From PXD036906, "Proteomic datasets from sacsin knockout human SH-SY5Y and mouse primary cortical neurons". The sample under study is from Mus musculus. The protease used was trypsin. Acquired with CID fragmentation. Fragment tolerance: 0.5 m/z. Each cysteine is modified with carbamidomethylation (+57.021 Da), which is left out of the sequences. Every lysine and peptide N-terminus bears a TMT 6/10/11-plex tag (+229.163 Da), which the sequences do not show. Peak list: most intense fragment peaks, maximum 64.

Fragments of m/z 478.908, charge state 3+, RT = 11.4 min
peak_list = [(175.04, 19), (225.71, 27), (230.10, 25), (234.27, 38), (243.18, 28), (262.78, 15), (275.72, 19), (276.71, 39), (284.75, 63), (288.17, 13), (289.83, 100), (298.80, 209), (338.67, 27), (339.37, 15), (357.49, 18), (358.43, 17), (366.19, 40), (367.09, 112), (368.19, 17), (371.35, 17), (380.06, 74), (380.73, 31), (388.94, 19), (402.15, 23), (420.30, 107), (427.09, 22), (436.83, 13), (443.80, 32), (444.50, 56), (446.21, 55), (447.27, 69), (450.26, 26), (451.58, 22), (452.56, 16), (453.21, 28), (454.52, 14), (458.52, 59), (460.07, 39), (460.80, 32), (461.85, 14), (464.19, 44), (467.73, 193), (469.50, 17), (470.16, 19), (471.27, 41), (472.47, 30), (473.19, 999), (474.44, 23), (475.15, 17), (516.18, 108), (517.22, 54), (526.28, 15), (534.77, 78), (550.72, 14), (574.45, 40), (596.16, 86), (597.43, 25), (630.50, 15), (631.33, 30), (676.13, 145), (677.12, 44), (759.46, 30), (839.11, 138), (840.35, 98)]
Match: HTQYCNNIR
Confidence: very high, 99%
Elemental formula: C57[13C]4H96N19[15N]O18S
Matched intensity: 56%
Neutral mass: 1433.702 Da
Residues whose order the peaks leave open: T2-Q3, N7-R9
Assignments: b3^2 at 298.80, y5^2 at 338.67, b1 at 367.09, b1 M+1 at 368.19, b4^2 at 380.06, y3 at 402.15, y6^2 at 420.30, b5^2 at 460.07, precursor-H2O^3 at 473.19, y4 at 516.18, y8^2 at 534.77, b3 at 596.16, y5 at 676.13, y5 M+1 at 677.12, y6 at 839.11